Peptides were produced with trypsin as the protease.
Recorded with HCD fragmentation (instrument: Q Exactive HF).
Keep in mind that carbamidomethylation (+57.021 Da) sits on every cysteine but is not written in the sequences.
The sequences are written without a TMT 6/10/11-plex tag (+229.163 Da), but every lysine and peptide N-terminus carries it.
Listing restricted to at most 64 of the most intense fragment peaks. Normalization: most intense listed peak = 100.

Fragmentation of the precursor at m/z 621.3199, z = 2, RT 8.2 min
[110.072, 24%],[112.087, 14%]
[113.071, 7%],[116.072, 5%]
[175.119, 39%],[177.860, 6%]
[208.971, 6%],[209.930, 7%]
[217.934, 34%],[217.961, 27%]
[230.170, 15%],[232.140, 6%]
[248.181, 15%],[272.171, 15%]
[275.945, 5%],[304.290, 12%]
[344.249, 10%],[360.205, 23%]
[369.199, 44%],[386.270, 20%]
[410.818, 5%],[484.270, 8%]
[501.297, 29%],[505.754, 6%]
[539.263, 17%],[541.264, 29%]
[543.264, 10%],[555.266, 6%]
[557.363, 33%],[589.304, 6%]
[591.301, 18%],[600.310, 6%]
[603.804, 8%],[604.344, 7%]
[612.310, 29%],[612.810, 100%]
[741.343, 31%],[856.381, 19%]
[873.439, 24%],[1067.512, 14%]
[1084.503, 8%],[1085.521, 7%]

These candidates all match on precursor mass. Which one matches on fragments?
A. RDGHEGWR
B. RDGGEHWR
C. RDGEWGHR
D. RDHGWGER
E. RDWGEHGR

E - RDWGEHGR. In terms of matched b and y ions, the counts are 6 for A, 6 for B, 8 for C, 6 for D and 11 for E.

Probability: 0.98
Peak assignments: 175.119: y1 | 232.140: y2 | 369.199: y3 | 555.266: y5 | 741.343: y6 | 856.381: y7 | 386.270: b1 | 501.297: b2 | 873.439: b5 | 505.754: b6^2 | 1067.512: b7 | 484.270: b2-NH3 | 612.310: p-H2O^2 | 612.810: p-NH3^2 | 110.072: immonium H | 112.087: immonium R-NH3 | 230.170: whole tag